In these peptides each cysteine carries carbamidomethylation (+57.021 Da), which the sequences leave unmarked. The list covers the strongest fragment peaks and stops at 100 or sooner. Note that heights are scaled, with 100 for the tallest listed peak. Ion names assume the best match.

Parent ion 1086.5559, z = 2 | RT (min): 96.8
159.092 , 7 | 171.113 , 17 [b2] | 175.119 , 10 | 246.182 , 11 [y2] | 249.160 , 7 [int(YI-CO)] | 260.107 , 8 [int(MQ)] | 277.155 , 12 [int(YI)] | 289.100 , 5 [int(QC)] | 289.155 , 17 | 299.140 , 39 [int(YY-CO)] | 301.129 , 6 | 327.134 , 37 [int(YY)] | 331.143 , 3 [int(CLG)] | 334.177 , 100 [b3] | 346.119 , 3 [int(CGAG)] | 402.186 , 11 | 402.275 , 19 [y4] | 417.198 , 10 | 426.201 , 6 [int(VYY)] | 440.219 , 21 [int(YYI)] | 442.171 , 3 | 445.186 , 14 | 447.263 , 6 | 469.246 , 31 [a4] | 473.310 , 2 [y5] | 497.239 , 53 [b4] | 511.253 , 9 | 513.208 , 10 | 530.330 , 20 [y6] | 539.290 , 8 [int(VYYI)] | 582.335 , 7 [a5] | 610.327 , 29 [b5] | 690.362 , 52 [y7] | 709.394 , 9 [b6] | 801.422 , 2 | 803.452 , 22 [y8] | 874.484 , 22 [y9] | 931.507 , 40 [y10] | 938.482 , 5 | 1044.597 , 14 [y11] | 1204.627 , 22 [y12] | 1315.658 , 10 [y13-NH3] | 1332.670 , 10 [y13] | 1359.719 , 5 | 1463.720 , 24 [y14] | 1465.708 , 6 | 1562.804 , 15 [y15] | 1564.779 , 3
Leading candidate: AVYYIVMQCLGAICGAGVVK [99%]
Modifications: only the fixed ones; Calculated monoisotopic mass: 2171.0941 Da; Order not shown by the fragments: A1-V2, G17-V18, V19-K20

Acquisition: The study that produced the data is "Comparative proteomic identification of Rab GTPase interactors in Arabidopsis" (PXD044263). The sample comes from Arabidopsis thaliana. Recorded for this sample: strain: Col-0; material: roots; treatment: naphthyl acetic acid; dose: 5 µM; time: 3 days after treatment (17 days growth); medium: 0.3x Murashige and Skoog, 1% sucrose, liquid; extract: anti-GFP co-immunoprecipitation of crosslinked microsomes. Cleavage enzyme: trypsin. The instrument in this experiment was Q Exactive.